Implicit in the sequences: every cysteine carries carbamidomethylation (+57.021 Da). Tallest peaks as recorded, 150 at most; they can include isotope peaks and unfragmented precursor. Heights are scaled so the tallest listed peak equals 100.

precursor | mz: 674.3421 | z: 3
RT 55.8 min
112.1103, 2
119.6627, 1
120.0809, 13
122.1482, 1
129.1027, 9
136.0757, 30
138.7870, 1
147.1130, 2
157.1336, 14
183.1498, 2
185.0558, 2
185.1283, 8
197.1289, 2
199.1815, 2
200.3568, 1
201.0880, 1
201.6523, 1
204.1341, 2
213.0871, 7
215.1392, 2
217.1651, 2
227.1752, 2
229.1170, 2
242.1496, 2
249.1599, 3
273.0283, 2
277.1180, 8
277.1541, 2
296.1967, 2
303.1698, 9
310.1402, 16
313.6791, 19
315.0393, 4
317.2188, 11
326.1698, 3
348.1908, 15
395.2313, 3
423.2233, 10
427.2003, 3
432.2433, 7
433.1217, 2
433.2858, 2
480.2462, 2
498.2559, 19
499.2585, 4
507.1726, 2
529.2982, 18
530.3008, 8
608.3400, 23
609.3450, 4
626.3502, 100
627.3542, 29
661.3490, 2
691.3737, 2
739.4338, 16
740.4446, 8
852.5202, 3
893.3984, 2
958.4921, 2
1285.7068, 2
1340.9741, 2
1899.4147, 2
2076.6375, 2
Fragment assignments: y_1 = 147.11 | y_2 = 204.13 | y_3 = 317.22 | y_4 = 432.24 | y_5 = 529.30 | y_6 = 626.35 | y_6(2+) = 313.68 | y_7 = 739.43 | y_8 = 852.52 | b_2 = 185.13 | b_3 = 348.19 | y_1-H2O = 129.10 | y_6-H2O = 608.34 | a_2 = 157.13 | IL-CO internal = 199.18 | PD internal = 213.09 | IL internal = 227.18 | DI internal = 229.12 | LY-CO internal = 249.16 | FE internal = 277.12 | LY internal = 277.15 | PPD internal = 310.14 | PDI internal = 326.17 | LPPD internal = 423.22 | SDN[+0.9840]D internal = 433.12 | PPDIG internal = 480.25 | N[+0.9840]DFE internal = 507.17 | Imm-F = 120.08 | Imm-Y = 136.08 | y_5 iso1 = 530.30 | y_6-H2O iso1 = 609.35 | y_6 iso1 = 627.35
Potential peptides: {"ALYLSDN[+0.9840]DFEILPPDIGK": "99%"}
Chemical formula: C93H141N19O31 | Monoisotopic mass: 2020.0041 Da | Mass error: +0.2 ppm | Bonds covered: 10 of 17 | Protein: Ras suppressor protein 1 (RSU1, Q15404) | Organism: Homo sapiens | Observed mass: 2020.004 Da | Residues whose order the peaks leave open: A1-L2, L4-E10

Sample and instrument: Origin (species): Homo sapiens. The digest was prepared with trypsin. Ion dissociation was performed by HCD.